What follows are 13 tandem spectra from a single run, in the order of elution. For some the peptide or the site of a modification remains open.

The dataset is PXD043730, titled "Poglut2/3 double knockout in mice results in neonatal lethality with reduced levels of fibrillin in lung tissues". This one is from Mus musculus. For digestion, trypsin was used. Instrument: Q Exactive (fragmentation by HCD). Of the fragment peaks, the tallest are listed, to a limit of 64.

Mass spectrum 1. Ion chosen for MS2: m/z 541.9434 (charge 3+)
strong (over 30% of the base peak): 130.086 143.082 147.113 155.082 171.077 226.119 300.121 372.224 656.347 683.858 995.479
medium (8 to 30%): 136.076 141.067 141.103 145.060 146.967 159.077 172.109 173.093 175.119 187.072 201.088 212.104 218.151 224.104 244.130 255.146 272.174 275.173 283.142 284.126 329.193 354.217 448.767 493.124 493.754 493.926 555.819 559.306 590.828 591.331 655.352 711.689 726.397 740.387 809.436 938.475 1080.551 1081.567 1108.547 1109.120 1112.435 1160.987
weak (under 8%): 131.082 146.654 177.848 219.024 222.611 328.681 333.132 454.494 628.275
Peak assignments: 147.113 is y1; 218.151 is y2; 275.173 is y3; 372.224 is y4; 590.828 is y13^2; 655.352 is y14^2; 683.858 is y15^2; 740.387 is y16^2; 493.926 is y16^3; 145.060 is b2; 130.086 is y1-NH3; 354.217 is y4-H2O; 226.119 is int PGA; 284.126 is int PGE; 300.121 is int P(+15.99)GE
Assignment: GSP(+15.99)GEAGRPGEAGLPGAK (0.40)

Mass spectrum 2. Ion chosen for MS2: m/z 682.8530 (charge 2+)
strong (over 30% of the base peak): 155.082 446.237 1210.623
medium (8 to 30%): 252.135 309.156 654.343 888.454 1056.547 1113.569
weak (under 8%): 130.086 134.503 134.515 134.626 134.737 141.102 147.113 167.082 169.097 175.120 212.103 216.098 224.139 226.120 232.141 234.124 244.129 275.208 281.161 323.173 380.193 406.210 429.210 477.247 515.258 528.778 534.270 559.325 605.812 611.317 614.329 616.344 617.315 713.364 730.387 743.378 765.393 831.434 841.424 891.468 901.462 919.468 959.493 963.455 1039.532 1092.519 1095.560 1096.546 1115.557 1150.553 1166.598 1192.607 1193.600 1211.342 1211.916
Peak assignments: 175.120 is y1; 446.237 is y4; 559.325 is y5; 616.344 is y6; 730.387 is y7; 831.434 is y8; 888.454 is y9; 959.493 is y10; 1056.547 is y11; 528.778 is y11^2; 1113.569 is y12; 1210.623 is y13; 605.812 is y13^2; 654.343 is y14^2; 155.082 is b2; 252.135 is b3; 309.156 is b4; 406.210 is b5; 477.247 is b6; 534.270 is b7; 919.468 is b11; 429.210 is y4-NH3; 713.364 is y7-NH3; 1095.560 is y12-H2O; 1096.546 is y12-NH3; 1192.607 is y13-H2O; 1193.600 is y13-NH3; 234.124 is b3-H2O; 901.462 is b11-H2O; 224.139 is a3; 281.161 is a4; 891.468 is a11; 141.102 is int PA-CO; 169.097 is int PA; 216.098 is int TN; 226.120 is int GPA; 323.173 is int PGPA; 380.193 is int PGPAG
Assignment: GPPGPAGTNGIP(+15.99)GTR (0.70)

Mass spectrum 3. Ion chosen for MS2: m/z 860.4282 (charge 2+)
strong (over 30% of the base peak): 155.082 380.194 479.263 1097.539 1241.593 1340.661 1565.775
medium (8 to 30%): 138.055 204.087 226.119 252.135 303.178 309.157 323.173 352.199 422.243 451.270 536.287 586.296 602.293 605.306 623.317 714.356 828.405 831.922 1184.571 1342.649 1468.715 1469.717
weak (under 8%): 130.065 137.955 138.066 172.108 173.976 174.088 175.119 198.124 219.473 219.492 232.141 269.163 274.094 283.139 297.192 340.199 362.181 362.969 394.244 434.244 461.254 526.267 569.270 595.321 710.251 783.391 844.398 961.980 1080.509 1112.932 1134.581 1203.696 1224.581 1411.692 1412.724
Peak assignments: 175.119 is y1; 232.141 is y2; 303.178 is y3; 586.296 is y6; 714.356 is y8; 828.405 is y9; 1097.539 is y12; 1184.571 is y13; 1241.593 is y14; 1340.661 is y15; 1411.692 is y16; 1468.715 is y17; 1565.775 is y18; 783.391 is y18^2; 831.922 is y19^2; 155.082 is b2; 252.135 is b3; 309.157 is b4; 380.194 is b5; 479.263 is b6; 536.287 is b7; 623.317 is b8; 569.270 is y6-NH3; 1080.509 is y12-NH3; 362.181 is b5-H2O; 461.254 is b6-H2O; 605.306 is b8-H2O; 352.199 is a5; 451.270 is a6; 595.321 is a8; 226.119 is int PGA; 283.139 is int GAPG; 323.173 is int PPGA; 422.243 is int PPGAV; 1469.717 is y17 13C
Assignment: GPPGAVGSP(+15.99)GVNGAPGEAGR (0.70)

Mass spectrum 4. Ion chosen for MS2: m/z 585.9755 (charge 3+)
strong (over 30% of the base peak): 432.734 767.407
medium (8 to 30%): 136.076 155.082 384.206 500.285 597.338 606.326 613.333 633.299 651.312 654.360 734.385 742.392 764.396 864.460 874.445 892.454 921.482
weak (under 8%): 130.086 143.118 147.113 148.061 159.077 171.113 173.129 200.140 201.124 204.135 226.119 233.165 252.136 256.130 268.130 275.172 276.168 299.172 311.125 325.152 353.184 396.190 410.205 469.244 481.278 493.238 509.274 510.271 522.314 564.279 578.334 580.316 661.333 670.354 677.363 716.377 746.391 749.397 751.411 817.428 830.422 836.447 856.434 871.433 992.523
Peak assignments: 147.113 is y1; 204.135 is y2; 275.172 is y3; 500.285 is y6; 597.338 is y7; 299.172 is y7^2; 654.360 is y8; 767.407 is y9; 384.206 is y9^2; 864.460 is y10; 432.734 is y10^2; 921.482 is y11; 992.523 is y12; 159.077 is b2; 256.130 is b3; 353.184 is b4; 410.205 is b5; 651.312 is b8; 764.396 is b9; 892.454 is b11; 130.086 is y1-NH3; 580.316 is y7-NH3; 633.299 is b8-H2O; 746.391 is b9-H2O; 817.428 is b10-H2O; 874.445 is b11-H2O; 143.118 is int GI-CO; 155.082 is int GP; 171.113 is int GI; 226.119 is int AGP; 252.136 is int GPP; 268.130 is int GPP(+15.99); 325.152 is int GPP(+15.99)G; 396.190 is int PGPSG; 509.274 is int PGPSGI
Assignment: TGPPGPSGIAGPP(+15.99)GPPGAAGK (0.75)

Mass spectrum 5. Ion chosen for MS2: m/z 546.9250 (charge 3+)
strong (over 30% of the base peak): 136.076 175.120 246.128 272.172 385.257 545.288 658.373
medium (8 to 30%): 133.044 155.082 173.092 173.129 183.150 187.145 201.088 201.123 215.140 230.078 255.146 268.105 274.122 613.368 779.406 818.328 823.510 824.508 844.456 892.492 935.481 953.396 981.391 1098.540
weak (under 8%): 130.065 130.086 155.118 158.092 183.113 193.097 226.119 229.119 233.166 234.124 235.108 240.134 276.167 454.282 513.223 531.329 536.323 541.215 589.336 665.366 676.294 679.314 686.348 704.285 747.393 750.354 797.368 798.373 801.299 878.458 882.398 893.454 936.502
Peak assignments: 175.120 is y1; 272.172 is y2; 385.257 is y3; 545.288 is y4; 658.373 is y5; 878.458 is y7; 935.481 is y8; 1098.540 is y9; 274.122 is b2; 541.215 is b4; 704.285 is b5; 818.328 is b7; 981.391 is b8; 158.092 is y1-NH3; 255.146 is y2-NH3; 801.299 is b7-NH3; 133.044 is a1; 246.128 is a2; 513.223 is a4; 676.294 is a5; 953.396 is a8; 268.105 is int NH(+15.99); 136.076 is Imm-Y
Assignment: C(+57.02)INH(+15.99)YGGYLC(+57.02)LPR (0.75)

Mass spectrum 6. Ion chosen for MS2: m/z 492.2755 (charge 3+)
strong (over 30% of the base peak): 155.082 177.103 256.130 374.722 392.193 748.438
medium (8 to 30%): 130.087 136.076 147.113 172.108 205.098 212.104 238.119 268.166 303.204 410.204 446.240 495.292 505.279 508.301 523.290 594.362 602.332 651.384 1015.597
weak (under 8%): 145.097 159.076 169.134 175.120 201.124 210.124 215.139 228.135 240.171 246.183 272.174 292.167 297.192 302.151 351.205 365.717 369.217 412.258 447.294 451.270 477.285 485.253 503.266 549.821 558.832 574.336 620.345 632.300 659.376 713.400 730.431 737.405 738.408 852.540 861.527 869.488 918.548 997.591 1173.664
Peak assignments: no assignments
Assignment: unassigned

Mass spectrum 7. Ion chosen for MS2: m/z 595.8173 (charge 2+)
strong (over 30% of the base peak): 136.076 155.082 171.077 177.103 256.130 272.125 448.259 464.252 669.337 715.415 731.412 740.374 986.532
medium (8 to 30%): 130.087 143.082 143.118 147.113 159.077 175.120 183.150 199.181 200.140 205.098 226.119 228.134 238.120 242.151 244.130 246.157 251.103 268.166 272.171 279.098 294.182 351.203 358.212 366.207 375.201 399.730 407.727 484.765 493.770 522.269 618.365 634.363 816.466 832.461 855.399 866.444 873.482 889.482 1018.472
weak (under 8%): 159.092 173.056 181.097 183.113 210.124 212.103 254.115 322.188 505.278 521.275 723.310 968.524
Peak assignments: 147.113 is y1; 294.182 is y2; 351.203 is y3; 448.259 is y4; 618.365 is y6; 731.412 is y7; 366.207 is y7^2; 832.461 is y8; 889.482 is y9; 986.532 is y10; 493.770 is y10^2; 205.098 is b2; 130.087 is y1-NH3; 407.727 is y8-H2O^2; 968.524 is y10-H2O; 484.765 is y10-H2O^2; 177.103 is a2; 238.120 is int PGT-H2O; 254.115 is int GTP(+15.99)-H2O; 256.130 is int PGT; 268.166 is int GLP; 272.125 is int GTP(+15.99)
Assignment: GFPGTP(+15.99)GLPGFK (0.30); or GFP(+15.99)GTPGLPGFK (0.25); or GFPGTPGLP(+15.99)GFK (0.15)

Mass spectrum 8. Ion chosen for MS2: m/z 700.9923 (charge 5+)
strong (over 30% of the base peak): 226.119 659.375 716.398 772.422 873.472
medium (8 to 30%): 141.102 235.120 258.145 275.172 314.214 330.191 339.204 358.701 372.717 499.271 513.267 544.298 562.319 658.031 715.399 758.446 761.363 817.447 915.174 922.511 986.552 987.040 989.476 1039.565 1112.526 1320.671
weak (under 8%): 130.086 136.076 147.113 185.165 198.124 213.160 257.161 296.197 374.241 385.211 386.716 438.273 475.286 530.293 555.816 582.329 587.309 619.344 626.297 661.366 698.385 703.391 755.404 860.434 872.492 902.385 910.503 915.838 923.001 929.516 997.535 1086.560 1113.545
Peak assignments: 147.113 is y1; 275.172 is y2; 374.241 is y3; 475.286 is y4; 562.319 is y5; 659.375 is y6; 330.191 is y6^2; 758.446 is y7; 873.472 is y8; 986.552 is y9; 922.511 is y17^2; 1039.565 is y19^2; 910.503 is y25^3; 314.214 is b2; 530.293 is b4; 772.422 is b6; 386.716 is b6^2; 258.145 is b6^3; 997.535 is b8; 499.271 is b8^2; 555.816 is b9^2; 661.366 is b17^3; 915.174 is b24^3; 130.086 is y1-NH3; 257.161 is y2-H2O; 513.267 is b4-NH3; 755.404 is b6-NH3; 185.165 is int LV-CO; 198.124 is int PQ-CO; 213.160 is int LV; 226.119 is int PQ; 235.120 is int PH; 339.204 is int LPQ; 385.211 is int VPST; 438.273 is int PQLV
Assignment: (+57.02)-KKTDELPQLVTLPHPNLHGPEILDVPSTVQK (0.65)

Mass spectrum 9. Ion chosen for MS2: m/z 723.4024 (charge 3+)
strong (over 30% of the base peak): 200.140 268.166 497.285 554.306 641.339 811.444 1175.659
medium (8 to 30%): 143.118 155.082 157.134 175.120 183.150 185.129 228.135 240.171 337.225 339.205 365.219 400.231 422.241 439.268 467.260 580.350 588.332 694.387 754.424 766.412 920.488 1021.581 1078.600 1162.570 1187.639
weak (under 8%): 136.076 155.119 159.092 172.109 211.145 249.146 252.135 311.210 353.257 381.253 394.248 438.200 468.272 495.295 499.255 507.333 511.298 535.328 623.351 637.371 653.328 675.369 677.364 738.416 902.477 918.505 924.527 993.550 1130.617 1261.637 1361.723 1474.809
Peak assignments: 175.120 is y1; 400.231 is y4; 497.285 is y5; 249.146 is y5^2; 554.306 is y6; 641.339 is y7; 754.424 is y8; 811.444 is y9; 924.527 is y10; 1021.581 is y11; 511.298 is y11^2; 1078.600 is y12; 1175.659 is y13; 588.332 is y13^2; 1361.723 is y15; 1474.809 is y16; 228.135 is b2; 495.295 is b5; 623.351 is b7; 694.387 is b8; 200.140 is a2; 155.082 is int PG; 157.134 is int IA-CO; 183.150 is int LP-CO; 185.129 is int IA; 211.145 is int LP; 252.135 is int PGP; 268.166 is int LPG; 339.205 is int PGIA; 365.219 is int PGPL; 381.253 is int LPGI; 422.241 is int PGPLG; 467.260 is int PGIAGA; 535.328 is int PGPLGI
Assignment: (+57.02)-GLPGIAGALGEPGPLGISGPPGAR (0.55)

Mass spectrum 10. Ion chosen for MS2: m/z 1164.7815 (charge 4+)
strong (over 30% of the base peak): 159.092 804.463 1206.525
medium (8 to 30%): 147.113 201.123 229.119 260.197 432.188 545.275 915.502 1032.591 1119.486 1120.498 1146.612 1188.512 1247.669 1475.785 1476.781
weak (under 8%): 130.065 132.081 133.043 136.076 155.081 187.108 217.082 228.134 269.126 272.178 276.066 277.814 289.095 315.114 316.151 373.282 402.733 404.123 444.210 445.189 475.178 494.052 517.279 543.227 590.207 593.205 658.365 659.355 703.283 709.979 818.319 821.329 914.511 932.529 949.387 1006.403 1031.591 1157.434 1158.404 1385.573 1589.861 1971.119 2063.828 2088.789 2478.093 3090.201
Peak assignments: 147.113 is y1; 260.197 is y2; 373.282 is y3; 804.463 is y7; 402.733 is y7^2; 932.529 is y8; 1031.591 is y9; 1146.612 is y10; 1247.669 is y11; 1475.785 is y13; 821.329 is b7; 949.387 is b8; 1006.403 is b9; 1119.486 is b10; 1206.525 is b11; 915.502 is y8-NH3; 1188.512 is b11-H2O; 155.081 is int PG; 201.123 is int LS; 217.082 is int DT; 228.134 is int VQ; 229.119 is int DI; 269.126 is int PGN; 276.066 is int DC(+57.02); 315.114 is int PGC(+57.02); 316.151 is int TDV; 404.123 is int DC(+57.02)Q; 432.188 is int PGNY; 444.210 is int TDVQ; 475.178 is int C(+57.02)QW; 545.275 is int PGNYI; 590.207 is int DC(+57.02)QW; 593.205 is int PGC(+57.02)YD; 133.043 is Imm-C(cam); 136.076 is Imm-Y; 159.092 is Imm-W; 1032.591 is y9 13C; 1120.498 is b10 13C; 1476.781 is y13 13C
Assignment: YAC(+57.02)TSHTQGLSPGC(+57.02)YDTYNADIDC(+57.02)QWIDITDVQPGNYILK picked at isotope +3 (0.85)

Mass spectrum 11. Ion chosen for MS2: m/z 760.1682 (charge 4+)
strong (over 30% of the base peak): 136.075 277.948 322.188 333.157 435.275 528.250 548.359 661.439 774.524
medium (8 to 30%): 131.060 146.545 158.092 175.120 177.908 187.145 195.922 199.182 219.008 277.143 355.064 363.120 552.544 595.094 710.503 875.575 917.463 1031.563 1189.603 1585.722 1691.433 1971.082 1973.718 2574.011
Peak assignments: 175.120 is y1; 322.188 is y2; 435.275 is y3; 548.359 is y4; 661.439 is y5; 774.524 is y6; 875.575 is y7; 333.157 is b3; 158.092 is a2; 136.075 is Imm-Y
Assignment: NAFINQPTAELHPNGLPPSYTIILLFR picked at isotope +1 (0.85)

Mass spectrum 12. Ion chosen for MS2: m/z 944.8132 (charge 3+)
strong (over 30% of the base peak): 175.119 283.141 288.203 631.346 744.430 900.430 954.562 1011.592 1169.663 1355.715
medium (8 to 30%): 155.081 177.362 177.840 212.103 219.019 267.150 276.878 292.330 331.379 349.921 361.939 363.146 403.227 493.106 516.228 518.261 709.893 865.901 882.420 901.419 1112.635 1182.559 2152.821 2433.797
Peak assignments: 175.119 is y1; 288.203 is y2; 403.227 is y3; 518.261 is y4; 631.346 is y5; 744.430 is y6; 954.562 is y8; 1011.592 is y9; 1112.635 is y10; 1169.663 is y11; 1355.715 is y13; 900.430 is b10; 1182.559 is b14; 882.420 is b10-H2O; 155.081 is int PG; 212.103 is int PGG; 283.141 is int APGG
Assignment: ELGC(+57.02)GGALAAPGGAFFGEGTGPIILDDLR picked at isotope +1 (0.90)

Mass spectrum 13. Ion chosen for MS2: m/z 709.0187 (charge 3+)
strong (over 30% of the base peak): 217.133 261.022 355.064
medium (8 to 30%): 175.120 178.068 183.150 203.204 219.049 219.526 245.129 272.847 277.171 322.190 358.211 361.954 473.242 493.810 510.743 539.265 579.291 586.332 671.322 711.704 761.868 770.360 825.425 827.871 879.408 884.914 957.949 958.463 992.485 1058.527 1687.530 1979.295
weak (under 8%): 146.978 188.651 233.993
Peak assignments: 175.120 is y1; 322.190 is y2; 579.291 is y4; 879.408 is y8; 992.485 is y9; 770.360 is y14^2; 827.871 is y15^2; 957.949 is y17^2; 671.322 is y18^3; 358.211 is b3; 586.332 is b5; 183.150 is a2; 473.242 is int PFLD
Assignment: LPFLDIAPLDIGGADQEFR, carrying a calcium ion in place of two protons (+37.947 Da) at an undetermined site (0.90)